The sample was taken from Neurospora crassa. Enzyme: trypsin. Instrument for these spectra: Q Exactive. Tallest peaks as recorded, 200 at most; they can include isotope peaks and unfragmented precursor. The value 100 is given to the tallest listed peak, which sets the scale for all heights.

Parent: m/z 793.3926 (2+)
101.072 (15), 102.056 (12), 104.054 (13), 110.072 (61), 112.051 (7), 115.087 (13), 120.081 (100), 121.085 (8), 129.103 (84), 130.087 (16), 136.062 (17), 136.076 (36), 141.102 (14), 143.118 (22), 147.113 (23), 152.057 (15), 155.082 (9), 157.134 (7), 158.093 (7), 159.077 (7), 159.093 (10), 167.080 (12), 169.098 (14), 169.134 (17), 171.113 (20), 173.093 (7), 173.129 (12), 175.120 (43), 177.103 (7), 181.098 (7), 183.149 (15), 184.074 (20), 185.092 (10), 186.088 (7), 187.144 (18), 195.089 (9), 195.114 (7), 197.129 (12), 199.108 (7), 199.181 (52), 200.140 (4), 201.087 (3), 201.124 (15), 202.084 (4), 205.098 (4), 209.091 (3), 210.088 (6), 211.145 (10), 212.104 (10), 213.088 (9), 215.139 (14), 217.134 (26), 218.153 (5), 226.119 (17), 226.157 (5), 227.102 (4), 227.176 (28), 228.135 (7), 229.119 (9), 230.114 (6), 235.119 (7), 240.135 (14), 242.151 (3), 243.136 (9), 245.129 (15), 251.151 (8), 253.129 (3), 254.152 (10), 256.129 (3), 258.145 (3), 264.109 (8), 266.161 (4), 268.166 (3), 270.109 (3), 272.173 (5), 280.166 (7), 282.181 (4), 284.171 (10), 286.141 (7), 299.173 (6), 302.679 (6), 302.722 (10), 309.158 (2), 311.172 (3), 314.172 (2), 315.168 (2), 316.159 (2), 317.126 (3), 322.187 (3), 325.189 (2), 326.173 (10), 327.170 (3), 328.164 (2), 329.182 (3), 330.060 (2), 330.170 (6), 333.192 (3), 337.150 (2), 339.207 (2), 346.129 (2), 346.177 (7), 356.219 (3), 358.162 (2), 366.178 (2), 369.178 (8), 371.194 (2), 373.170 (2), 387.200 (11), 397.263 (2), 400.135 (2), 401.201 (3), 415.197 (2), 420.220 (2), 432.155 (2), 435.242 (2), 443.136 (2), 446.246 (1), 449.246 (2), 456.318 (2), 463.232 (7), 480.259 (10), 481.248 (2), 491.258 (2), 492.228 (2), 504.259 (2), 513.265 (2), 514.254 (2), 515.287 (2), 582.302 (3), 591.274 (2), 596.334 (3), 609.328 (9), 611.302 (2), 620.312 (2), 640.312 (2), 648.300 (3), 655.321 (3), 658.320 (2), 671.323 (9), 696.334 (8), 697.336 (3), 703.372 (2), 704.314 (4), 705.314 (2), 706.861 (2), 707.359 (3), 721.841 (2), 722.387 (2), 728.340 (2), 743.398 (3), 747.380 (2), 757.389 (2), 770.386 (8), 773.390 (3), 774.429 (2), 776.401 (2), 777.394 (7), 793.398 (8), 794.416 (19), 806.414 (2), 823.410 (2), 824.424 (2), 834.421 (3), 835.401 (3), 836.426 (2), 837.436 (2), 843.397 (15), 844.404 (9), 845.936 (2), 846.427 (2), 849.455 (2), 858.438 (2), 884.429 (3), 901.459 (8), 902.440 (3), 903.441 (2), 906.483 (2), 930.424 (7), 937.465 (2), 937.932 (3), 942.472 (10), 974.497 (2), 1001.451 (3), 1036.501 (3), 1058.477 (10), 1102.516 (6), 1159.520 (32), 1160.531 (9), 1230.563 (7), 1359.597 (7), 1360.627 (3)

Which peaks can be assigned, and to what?
y1 175.12, y3 333.19, y4 480.26, y6 696.33, y7 843.40, y8 942.47, y10 1159.52, y11 1230.56, y12 1359.60, b2 227.18, b3 356.22, y1-NH3 158.09, y3-NH3 316.16, y4-NH3 463.23, y13-NH3²⁺ 728.34, a2 199.18, LEA internal 314.17, LEAG internal 371.19, imm E 102.06, imm F 120.08, imm F iso1 121.09, y6 iso1 697.34, y7 iso1 844.40, y10 iso1 1160.53

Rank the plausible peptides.
LLEAGC(+57.02)VFSEFGTR
ID confidence: 90%

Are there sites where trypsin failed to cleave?
Count: 0.

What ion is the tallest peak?
m/z 120.081 is imm F: the immonium ion of phenylalanine.

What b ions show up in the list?
b2 and b3.

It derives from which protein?
nicotinate phosphoribosyltransferase (nic-6, Q7SI03), residues 171 to 184.